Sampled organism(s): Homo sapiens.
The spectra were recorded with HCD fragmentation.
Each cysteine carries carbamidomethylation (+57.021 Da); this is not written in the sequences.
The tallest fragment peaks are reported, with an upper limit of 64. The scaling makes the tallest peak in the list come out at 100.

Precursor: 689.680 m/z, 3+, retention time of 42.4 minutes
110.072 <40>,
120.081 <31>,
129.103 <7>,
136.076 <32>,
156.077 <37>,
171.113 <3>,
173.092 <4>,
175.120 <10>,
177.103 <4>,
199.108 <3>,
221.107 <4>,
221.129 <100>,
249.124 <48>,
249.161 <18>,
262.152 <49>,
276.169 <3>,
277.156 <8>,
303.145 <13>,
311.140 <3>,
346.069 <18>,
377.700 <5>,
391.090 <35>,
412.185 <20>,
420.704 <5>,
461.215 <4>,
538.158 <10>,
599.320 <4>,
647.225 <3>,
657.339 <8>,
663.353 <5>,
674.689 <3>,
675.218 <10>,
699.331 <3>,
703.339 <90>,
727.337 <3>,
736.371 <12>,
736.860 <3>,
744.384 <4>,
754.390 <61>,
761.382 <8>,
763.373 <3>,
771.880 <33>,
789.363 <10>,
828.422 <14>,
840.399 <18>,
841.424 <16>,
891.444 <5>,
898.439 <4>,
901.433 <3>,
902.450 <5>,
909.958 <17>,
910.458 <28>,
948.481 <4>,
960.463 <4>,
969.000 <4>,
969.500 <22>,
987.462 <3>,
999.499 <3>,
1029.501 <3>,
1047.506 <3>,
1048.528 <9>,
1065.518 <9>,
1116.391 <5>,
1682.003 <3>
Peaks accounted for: {"y1 +H": 156.077, "y2 +F": 303.145, "y4 +SA": 461.215, "y6 +PV": 657.339, "y7 +P": 754.390, "y7++": 377.700, "y8 +H": 891.444, "y13++": 736.371, "y14++ +A": 771.880, "y15++ +I": 828.422, "y16++ +Y": 909.958, "b2 +TF": 249.124, "b3 +Y": 412.185, "y14-NH3++": 763.373, "y16-NH3++": 901.433, "a2": 221.129, "YI-CO internal": 249.161, "YI internal": 277.156, "FY internal": 311.140, "PPVSAF internal": 599.320, "immonium H": 110.072, "immonium F": 120.081, "immonium Y": 136.076, "y16++ 13C": 910.458}
Peptide call: TFYIAEQVSHHPPVSAFH
Reliability: high, 90%
Mods: none | Theoretical neutral mass: 2066.0010 Da | Explained intensity: 57% | Backbone bonds with an ion: 10 of 17 | Protein: Oxysterol-binding protein-related protein 5 (OSBPL5, Q9H0X9) | Measured neutral mass: 2066.018 Da | Stretches of unproven order: T1-F2, E6-H10, P13-V14, S15-A16